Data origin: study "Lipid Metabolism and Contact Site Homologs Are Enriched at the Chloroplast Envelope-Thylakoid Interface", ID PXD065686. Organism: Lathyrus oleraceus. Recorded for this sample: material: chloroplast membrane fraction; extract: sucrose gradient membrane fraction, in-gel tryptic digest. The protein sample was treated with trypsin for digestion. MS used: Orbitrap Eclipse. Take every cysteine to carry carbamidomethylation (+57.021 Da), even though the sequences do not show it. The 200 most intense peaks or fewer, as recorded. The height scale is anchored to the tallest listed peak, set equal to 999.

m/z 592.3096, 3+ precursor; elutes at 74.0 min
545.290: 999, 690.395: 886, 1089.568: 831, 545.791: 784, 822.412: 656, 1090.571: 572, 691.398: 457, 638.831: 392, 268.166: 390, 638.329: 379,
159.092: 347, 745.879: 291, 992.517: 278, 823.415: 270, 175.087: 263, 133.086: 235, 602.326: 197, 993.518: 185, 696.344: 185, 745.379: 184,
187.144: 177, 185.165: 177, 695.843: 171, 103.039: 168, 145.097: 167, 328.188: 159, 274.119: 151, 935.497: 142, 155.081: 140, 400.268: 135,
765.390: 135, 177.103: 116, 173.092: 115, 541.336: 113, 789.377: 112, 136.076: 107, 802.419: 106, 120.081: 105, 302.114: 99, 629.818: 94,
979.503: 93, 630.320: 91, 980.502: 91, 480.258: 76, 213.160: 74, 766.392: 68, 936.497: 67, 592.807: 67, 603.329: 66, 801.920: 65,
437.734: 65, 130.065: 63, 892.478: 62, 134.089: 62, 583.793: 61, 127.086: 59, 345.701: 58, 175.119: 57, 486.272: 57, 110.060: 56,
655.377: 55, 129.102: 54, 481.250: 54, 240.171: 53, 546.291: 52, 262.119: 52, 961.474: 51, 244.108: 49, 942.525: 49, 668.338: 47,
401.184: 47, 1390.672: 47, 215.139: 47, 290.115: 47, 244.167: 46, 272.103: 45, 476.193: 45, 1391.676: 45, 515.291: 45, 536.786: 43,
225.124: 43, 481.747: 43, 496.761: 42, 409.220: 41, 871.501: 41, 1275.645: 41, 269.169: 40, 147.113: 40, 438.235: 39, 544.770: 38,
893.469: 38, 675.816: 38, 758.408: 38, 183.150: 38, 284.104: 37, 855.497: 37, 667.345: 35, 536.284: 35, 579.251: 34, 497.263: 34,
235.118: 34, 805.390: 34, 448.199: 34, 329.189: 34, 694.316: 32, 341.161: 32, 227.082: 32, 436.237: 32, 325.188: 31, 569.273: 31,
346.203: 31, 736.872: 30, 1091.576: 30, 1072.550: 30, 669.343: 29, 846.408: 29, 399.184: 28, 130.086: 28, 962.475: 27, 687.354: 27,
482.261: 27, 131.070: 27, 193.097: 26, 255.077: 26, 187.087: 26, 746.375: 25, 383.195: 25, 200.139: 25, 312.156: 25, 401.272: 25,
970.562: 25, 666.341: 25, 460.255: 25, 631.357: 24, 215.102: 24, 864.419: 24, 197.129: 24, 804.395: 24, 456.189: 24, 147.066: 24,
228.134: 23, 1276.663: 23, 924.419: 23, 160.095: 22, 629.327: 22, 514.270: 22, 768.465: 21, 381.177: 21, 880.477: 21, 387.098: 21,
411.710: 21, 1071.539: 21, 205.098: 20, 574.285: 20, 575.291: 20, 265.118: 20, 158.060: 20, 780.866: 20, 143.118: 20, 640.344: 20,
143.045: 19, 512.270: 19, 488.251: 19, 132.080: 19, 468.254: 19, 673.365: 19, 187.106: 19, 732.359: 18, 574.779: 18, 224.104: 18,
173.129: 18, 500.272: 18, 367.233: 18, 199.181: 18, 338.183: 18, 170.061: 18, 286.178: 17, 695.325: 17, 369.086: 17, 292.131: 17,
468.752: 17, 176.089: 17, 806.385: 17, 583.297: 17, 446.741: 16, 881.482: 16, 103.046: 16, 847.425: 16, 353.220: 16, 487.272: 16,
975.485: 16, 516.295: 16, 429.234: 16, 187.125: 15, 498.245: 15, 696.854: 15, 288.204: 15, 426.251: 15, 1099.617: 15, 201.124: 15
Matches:
  ATIVDWPGLGYSDRPK (0.99)
Elemental formula: C81H123N21O24; Monoisotopic mass: 1773.9050 Da; Precursor error: +1.1 ppm; Intensity explained: 65%; Backbone bonds with an ion: 14 of 15; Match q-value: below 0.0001; Source protein: AB hydrolase-1 domain-containing protein (KIW84_041668, A0A9D4X8V8); Location: 120-135; Species: Pisum sativum
Ions assigned: y1 = 147.113 | y2 = 244.167 | y3 = 400.268 | y4 = 515.291 | y5 = 602.326 | y6 = 765.390 | y6++ = 383.195 | y7 = 822.412 | y7++ = 411.710 | y8 = 935.497 | y8++ = 468.254 | y9 = 992.517 | y9++ = 496.761 | y10 = 1089.568 | y10++ = 545.290 | y11 = 1275.645 | y11++ = 638.329 | y12 = 1390.672 | y12++ = 695.843 | y13++ = 745.379 | y14++ = 801.920 | b2 = 173.092 | b3 = 286.178 | b5 = 500.272 | y1-H2O = 129.102 | y1-NH3 = 130.086 | y7-H2O = 804.395 | y7-NH3 = 805.390 | y9-NH3 = 975.485 | y9-NH3++ = 488.251 | y10-NH3 = 1072.550 | y10-H2O++ = 536.284 | y11-H2O++ = 629.327 | y11-NH3++ = 629.818 | b2-H2O = 155.081 | b3-H2O = 268.166 | b4-H2O = 367.233 | b5-H2O = 482.261 | b6-H2O = 668.338 | a2 = 145.097 | internal IV-CO = 185.165 | internal VD-CO = 187.106 | internal TI-CO = 187.144 | internal TI-H2O = 197.129 | internal IV = 213.160 | internal VD = 215.102 | internal TI = 215.139 | internal GLG = 228.134 | internal DW-CO = 274.119 | internal DW = 302.114 | internal PGLG = 325.188 | internal IVD = 328.188 | internal WPG = 341.161 | internal VDW = 401.184 | internal TIVD = 429.234 | internal DWPG = 456.189 | internal IVDW = 514.270 | immonium Y = 136.076 | immonium W = 159.092 | immonium W isotope = 160.095 | b3-H2O isotope = 269.169 | internal IVD isotope = 329.189 | y3 isotope = 401.272 | y8++ isotope = 468.752 | y9++ isotope = 497.263 | y4 isotope = 516.295 | y10-H2O++ isotope = 536.786 | y10++ isotope = 545.791 | y10++ 2nd isotope = 546.291 | y5 isotope = 603.329 | y11-NH3++ isotope = 630.320 | y11++ isotope = 638.831 | b6-H2O isotope = 669.343 | y12++ isotope = 696.344 | y13++ isotope = 745.879 | y13++ 2nd isotope = 746.375 | y6 isotope = 766.392 | y14++ isotope = 802.419 | y7 isotope = 823.415 | y8 isotope = 936.497 | y9 isotope = 993.518 | y10 isotope = 1090.571 | y10 2nd isotope = 1091.576 | y12 isotope = 1391.676